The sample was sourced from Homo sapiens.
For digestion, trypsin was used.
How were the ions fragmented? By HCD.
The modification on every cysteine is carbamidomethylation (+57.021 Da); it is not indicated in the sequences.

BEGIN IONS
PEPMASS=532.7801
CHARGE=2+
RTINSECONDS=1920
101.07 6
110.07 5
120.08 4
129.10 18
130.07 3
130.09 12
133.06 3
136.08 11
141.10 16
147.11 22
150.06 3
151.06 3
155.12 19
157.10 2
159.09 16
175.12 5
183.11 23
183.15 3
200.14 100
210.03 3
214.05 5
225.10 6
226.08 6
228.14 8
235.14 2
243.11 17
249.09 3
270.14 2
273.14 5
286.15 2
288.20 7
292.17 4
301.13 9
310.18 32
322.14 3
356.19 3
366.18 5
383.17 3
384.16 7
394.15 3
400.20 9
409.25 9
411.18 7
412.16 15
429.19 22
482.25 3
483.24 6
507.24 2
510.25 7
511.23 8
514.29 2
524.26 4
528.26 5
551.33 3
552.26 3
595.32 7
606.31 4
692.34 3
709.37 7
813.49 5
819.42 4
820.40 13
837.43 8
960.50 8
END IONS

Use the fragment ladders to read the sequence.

For the precursor at m/z 532.7801 in charge state 2+, the neutral mass is 1063.546 Da.

y ladder, starting at 19.018 for water plus a proton, read from the C-terminus:
y1 147.11: +128.09 = K
y2 310.18: +163.07 = Y
y3 409.25: +99.07 = V
y4 595.32: +186.07 = W
y5 709.37: +114.05 = N
y6 837.43: +128.06 = Q
The whole peptide (MH+) lies 227.12 above the last y ion, matching a gap consistent with A + R, or L/I + N, or Q + V

b ladder, read from the N-terminal end, beginning with a proton (1.007):
b2 228.14: +227.13 = a gap consistent with A + R, or L/I + N, or Q + V
b3 356.19: +128.05 = Q

Result: [227.13 Da]QNWVYK, incomplete where a mass is shown.

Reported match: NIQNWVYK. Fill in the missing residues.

Gap 227.13 -> NI (227.127)
The peptide's calculated mass is 1063.545 Da.

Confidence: confident, 99%
Fragment assignments:
101.07 → imm(Q)
129.10 → y1-H2O
130.09 → y1-NH3
136.08 → imm(Y)
147.11 → y1
159.09 → imm(W)
200.14 → a2
228.14 → b2
243.11 → int QN
273.14 → int NW-CO
286.15 → int WV
292.17 → y2-H2O
301.13 → int NW
310.18 → y2
356.19 → b3
400.20 → int NWV
409.25 → y3
429.19 → int QNW
524.26 → p-NH3++
528.26 → int QNWV
595.32 → y4
692.34 → y5-NH3
709.37 → y5
820.40 → y6-NH3
837.43 → y6